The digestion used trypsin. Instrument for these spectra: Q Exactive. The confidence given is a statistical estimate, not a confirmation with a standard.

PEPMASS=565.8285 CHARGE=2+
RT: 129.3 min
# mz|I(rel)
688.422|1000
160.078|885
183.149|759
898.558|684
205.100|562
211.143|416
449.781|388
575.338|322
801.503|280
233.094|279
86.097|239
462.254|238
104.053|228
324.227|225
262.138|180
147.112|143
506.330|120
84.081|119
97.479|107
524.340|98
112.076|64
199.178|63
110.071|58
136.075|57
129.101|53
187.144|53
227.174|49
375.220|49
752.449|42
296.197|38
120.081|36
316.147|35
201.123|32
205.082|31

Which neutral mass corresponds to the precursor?
Computed: 1129.642 Da. Method: (m/z − 1.00728) × 2.

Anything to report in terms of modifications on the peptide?
No, nothing to report.

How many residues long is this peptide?
10 residues.

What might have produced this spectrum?
MTPILLSLDK
P(correct): 99%

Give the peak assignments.
84.081 -> K-NH3 immonium, 86.097 -> L/I immonium, 104.053 -> M immonium, 129.101 -> y1-H2O, 147.112 -> y1, 183.149 -> int PI-CO, 199.178 -> int IL-CO, 201.123 -> int LS, 205.100 -> a2, 211.143 -> int PI, 227.174 -> int IL, 233.094 -> b2, 262.138 -> y2, 316.147 -> int SLD, 324.227 -> int PIL, 375.220 -> y3, 449.781 -> y8^2+, 462.254 -> y4, 524.340 -> int PILLS, 575.338 -> y5, 688.422 -> y6, 801.503 -> y7, 898.558 -> y8

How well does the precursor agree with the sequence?
Since the calculated m/z is 565.8281, the error works out to +0.7 ppm.

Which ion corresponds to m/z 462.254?
mz=462.254; ion=y4; description=the last 4 residues (SLDK), charge 1+